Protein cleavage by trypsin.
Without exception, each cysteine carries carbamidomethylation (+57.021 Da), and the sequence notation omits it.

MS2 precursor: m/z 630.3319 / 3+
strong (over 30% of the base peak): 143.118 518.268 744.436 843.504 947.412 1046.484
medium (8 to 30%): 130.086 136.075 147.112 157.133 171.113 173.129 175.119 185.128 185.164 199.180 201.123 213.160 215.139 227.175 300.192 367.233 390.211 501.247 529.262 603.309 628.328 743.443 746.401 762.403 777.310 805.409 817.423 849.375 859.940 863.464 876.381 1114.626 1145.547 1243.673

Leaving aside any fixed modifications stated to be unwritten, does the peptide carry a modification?
No modifications to list.

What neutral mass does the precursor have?
By the relation M = (m/z − 1.00728) × 3, M is 1887.974 Da.

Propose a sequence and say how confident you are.
AVSEMKEGDVVLLQNTR [99%]

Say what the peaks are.
a2 at 143.118 | b2 at 171.113 | y1 at 175.119 | internal VL-28 at 185.164 | internal LL-28 at 199.180 | internal VL at 213.160 | internal LL at 227.175 | y3 at 390.211 | y4 at 518.268 | y6 at 744.436 | y7 at 843.504 | y15^2 at 859.940 | b9 at 947.412 | b10 at 1046.484 | y10 at 1114.626 | b11 at 1145.547 | y11 at 1243.673

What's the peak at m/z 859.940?
For m/z 859.940, the assignment is y15^2: the last 15 residues (SEMKEGDVVLLQNTR), charge 2+.

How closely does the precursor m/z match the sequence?
Calculated m/z 630.3314 implies an error of +0.8 ppm.

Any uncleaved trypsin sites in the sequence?
Yes: after K6 (1 in all).

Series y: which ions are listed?
y1, y3, y4, y6, y7, y10, y11 and y15.